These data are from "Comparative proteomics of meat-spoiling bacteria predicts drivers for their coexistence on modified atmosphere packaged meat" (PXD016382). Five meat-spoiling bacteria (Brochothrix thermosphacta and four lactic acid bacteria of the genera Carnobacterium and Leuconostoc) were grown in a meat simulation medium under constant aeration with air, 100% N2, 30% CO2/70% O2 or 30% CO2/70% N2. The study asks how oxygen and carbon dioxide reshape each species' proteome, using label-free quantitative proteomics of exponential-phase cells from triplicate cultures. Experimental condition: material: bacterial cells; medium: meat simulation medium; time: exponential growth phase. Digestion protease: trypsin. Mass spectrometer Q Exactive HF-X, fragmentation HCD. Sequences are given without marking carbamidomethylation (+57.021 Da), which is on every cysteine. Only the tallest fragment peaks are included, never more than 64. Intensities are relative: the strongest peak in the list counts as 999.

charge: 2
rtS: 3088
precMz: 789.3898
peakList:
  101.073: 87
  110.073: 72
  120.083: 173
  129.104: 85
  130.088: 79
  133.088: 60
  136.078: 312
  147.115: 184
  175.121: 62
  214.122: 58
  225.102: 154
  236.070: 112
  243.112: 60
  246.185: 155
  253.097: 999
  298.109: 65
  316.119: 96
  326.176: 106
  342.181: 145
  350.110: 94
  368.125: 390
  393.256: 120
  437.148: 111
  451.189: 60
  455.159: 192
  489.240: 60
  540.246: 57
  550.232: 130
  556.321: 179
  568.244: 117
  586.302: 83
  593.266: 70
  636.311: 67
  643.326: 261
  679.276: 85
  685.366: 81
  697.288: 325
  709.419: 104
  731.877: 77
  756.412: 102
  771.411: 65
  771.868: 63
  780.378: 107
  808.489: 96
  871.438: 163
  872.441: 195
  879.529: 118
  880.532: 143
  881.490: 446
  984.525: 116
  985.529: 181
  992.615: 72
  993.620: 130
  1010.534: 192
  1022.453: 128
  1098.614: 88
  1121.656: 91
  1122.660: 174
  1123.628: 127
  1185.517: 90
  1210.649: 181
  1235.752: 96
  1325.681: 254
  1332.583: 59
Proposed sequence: DHDSLEPVEYFVK
Estimated confidence: 99%
Modifications: none | Matched intensity: 66% | Source protein: Uracil phosphoribosyltransferase (upp, A0A2R7ZYI6) | Protein positions: 105-117
Peak annotations:
253.097 → b2
881.490 → y7
368.125 → b3
697.288 → b6
136.078 → immonium Y
1325.681 → y11
455.159 → b4
1010.534 → y8
147.115 → y1
1210.649 → y10
556.321 → y4
120.083 → immonium F
246.185 → y2
225.102 → a2
550.232 → b5-H2O
1022.453 → b9
1123.628 → y9
393.256 → y3
568.244 → b5
437.148 → b4-H2O
780.378 → precursor-H2O^2
326.176 → internal EPV
350.110 → b3-H2O
1185.517 → b10
129.104 → y1-H2O
679.276 → b6-H2O
685.366 → y5
130.088 → y1-NH3
731.877 → y12^2
110.073 → immonium H
593.266 → b10^2
636.311 → internal PVEYF
489.240 → internal PVEY
1332.583 → b11
540.246 → a5
Probable co-eluting peptide: VNQLELAVINLHGR, 2+, precursor 788.47. Ions: y1 175.121, b2 214.122, b3 342.181, y6 709.419, y7 808.489, y8 879.529, y9 992.615, y10 1121.656